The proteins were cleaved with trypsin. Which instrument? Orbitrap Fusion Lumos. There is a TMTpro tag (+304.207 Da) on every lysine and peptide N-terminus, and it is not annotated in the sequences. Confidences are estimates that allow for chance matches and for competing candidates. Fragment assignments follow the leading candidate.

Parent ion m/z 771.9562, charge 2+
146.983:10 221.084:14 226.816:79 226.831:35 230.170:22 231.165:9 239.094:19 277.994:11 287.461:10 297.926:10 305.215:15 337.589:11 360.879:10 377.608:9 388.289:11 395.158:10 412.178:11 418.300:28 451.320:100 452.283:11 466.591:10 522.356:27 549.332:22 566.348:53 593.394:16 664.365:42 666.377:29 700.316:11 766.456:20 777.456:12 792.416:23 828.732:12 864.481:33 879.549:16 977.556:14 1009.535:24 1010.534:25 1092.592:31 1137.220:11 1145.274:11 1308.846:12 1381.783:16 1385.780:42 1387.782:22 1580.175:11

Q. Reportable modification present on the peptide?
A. Yep: deamidation on N7.

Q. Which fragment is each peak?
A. 451.32 = y1, 566.35 = y2, 664.37 = b3, 864.48 = b5, 1092.59 = b7, 418.30 = b1, 549.33 = b2, 766.46 = y4, 879.55 = y5, 305.22 = tag ion, 977.56 = b6, 777.46 = b4

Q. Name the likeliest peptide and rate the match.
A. LMDLSIN[+0.9840]K 99%

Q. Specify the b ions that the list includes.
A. b1, b2, b3, b4, b5, b6 and b7.

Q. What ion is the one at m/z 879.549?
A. The ion y5 accounts for m/z 879.549: the last 5 residues (LSINK), charge 1+.

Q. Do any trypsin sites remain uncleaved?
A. There are none.

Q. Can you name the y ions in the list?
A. y1, y2, y4 and y5.